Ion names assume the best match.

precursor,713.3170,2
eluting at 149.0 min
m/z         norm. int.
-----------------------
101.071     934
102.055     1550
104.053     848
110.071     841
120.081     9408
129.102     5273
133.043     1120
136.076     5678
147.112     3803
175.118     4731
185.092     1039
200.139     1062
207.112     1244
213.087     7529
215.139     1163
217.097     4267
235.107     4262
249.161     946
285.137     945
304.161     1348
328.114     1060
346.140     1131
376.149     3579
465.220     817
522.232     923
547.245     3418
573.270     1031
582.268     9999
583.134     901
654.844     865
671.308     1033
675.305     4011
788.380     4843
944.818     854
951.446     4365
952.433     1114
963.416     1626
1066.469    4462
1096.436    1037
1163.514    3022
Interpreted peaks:
mz,ion
175.118,y1 +R
304.161,y2 +E
547.245,y4 +NE
675.305,y5 +Q
788.380,y6 +L
951.446,y7 +Y
1066.469,y8 +D
1163.514,y9 +P
582.268,y9 2+
573.270,y9-H2O 2+
235.107,a2
185.092,internal-DP-CO
213.087,internal-DP
328.114,internal-DPD
376.149,internal-PDY
101.071,Imm-Q
102.055,Imm-E
120.081,Imm-F
136.076,Imm-Y
Sequences that fit:
- FDPDYLQNEER (99%)
Elemental formula: C62H88N16O23 | Theoretical neutral mass: 1424.6208 Da | Mass error: -1.0 ppm | Share of listed intensity explained: 71% | Backbone bonds with an ion: 8 of 10 | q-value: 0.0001 | Source protein: MI domain-containing protein (TRIADDRAFT_23262, B3RS05) | Measured neutral mass: 1424.619 Da | Order not fixed by the main ion series: F1-D2, N8-E9

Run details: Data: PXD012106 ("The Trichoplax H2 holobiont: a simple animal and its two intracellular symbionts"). The sample comes from Trichoplax sp. H2. Experimental condition: material: whole animals. The protein sample was treated with trypsin for digestion. The measurements used Q Exactive as the mass spectrometer and HCD for fragmentation.